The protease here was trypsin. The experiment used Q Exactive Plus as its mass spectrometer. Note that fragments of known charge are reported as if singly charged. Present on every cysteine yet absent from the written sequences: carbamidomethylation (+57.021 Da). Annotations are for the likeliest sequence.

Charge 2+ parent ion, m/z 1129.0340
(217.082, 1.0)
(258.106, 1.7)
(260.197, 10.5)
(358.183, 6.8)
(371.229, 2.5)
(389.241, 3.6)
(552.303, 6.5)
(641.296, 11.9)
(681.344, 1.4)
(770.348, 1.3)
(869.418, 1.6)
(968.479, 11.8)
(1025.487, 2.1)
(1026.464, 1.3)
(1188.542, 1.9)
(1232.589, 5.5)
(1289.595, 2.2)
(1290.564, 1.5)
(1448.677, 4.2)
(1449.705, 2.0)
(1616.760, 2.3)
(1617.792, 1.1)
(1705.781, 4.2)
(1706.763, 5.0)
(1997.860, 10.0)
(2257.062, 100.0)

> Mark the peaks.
[(260.197, "y2 +LK"), (389.241, "y3 +E"), (552.303, "y4 +Y"), (681.344, "y5 +E"), (1025.487, "y8 +SEQ"), (1188.542, "y9 +Y"), (1289.595, "y10 +T"), (1616.760, "y13 +EVV"), (358.183, "b3 +SNR"), (641.296, "b6 +PAD"), (770.348, "b7 +E"), (869.418, "b8 +V"), (968.479, "b9 +V"), (1232.589, "b11 +TY"), (1448.677, "b13 +SE"), (1705.781, "b15 +QE"), (1997.860, "b17 +YE"), (371.229, "y3-H2O"), (2257.062, "p"), (217.082, "int. SE"), (258.106, "int. EQ")]

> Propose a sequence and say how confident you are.
SNRPADEVVTYSEQEYELK
Confidence in the match: 0.99

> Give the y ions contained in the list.
y2, y3, y4, y5, y8, y9, y10 and y13.

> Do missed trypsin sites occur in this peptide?
It has none.